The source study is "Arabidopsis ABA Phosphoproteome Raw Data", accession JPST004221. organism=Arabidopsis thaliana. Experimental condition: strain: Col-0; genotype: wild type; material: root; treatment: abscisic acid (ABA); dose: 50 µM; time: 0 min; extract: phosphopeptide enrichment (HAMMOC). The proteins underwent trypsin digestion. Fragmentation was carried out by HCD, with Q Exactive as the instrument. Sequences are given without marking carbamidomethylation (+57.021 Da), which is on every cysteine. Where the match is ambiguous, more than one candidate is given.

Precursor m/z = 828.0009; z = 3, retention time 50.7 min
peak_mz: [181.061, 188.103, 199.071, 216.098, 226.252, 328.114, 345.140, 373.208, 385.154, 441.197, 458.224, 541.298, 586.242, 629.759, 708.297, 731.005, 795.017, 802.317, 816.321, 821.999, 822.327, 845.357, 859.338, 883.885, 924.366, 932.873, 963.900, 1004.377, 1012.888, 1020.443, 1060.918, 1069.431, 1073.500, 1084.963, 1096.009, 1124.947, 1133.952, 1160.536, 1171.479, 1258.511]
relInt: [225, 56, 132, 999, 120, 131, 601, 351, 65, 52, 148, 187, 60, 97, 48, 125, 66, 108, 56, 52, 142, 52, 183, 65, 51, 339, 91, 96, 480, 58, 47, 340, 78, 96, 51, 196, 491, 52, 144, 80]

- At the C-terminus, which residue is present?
  Lysine, written K.

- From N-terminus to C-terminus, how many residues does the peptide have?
  Number of residues: 21.

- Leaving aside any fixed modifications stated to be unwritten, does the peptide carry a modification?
  Yes, phosphorylation on S16.

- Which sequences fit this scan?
  1. SQELCFNSEESPNDHS[Phospho]PAPEK	0.99

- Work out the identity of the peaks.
  188.10 [a2]; 199.07 [b2-NH3]; 216.10 [b2]; 328.11 [b3-NH3]; 345.14 [b3]; 373.21 [y3]; 441.20 [b4-NH3]; 458.22 [b4]; 541.30 [y5]; 586.24 [y10^2]; 629.76 [y11^2]; 708.30 [y6]; 802.32 [y14^2]; 822.00 [p-H2O^3]; 822.33 [p-NH3^3]; 845.36 [y7]; 859.34 [y15^2]; 883.89 [y16-H3PO4^2]; 924.37 [y16-NH3^2]; 932.87 [y16^2]; 963.90 [y17-H3PO4^2]; 1004.38 [y17-NH3^2]; 1012.89 [y17^2]; 1020.44 [y18-H3PO4^2]; 1060.92 [y18-NH3^2]; 1069.43 [y18^2]; 1073.50 [y10-H3PO4]; 1084.96 [y19-H3PO4^2]; 1124.95 [y19-H2O^2]; 1133.95 [y19^2]; 1160.54 [y11-H3PO4]; 1171.48 [y10]; 1258.51 [y11]

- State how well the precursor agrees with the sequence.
  The error is +0.7 ppm relative to the theoretical m/z of 828.0003.

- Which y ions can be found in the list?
  y3, y5, y6, y7, y10, y11, y14, y15, y16, y17, y18 and y19.